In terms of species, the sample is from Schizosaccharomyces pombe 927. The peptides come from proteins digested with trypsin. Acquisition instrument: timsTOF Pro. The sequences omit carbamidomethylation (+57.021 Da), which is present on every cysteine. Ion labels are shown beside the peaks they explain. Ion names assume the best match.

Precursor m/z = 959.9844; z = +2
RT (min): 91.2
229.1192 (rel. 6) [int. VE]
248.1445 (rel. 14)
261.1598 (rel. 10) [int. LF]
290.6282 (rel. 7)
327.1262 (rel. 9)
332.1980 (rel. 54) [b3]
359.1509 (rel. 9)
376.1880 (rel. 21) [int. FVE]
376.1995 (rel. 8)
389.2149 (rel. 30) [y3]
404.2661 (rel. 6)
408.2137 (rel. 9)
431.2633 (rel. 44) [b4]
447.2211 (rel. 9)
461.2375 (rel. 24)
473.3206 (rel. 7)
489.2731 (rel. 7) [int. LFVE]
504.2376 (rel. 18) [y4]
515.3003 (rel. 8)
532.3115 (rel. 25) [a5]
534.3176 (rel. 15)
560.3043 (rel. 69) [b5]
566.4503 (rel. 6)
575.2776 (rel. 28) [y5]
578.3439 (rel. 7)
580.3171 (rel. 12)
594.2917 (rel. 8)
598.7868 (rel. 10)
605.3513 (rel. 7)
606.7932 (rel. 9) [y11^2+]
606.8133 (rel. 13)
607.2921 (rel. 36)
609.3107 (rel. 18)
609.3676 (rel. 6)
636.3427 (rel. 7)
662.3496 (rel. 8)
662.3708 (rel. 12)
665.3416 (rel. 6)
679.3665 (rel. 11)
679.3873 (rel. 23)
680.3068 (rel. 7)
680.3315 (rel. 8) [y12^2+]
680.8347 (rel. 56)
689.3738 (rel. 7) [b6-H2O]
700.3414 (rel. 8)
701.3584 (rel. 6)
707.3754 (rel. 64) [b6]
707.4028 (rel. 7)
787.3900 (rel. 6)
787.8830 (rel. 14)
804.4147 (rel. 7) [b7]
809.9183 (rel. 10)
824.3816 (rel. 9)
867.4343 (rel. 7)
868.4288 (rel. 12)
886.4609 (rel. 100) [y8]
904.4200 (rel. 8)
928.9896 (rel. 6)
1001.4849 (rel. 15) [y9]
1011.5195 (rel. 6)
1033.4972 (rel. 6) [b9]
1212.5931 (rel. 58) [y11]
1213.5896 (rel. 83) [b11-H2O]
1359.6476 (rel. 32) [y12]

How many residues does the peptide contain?
Length: 17 residues.

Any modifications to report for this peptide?
Nope.

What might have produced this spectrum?
ALFVEFPNDPTLADVDR, very high

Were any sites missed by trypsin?
None were missed.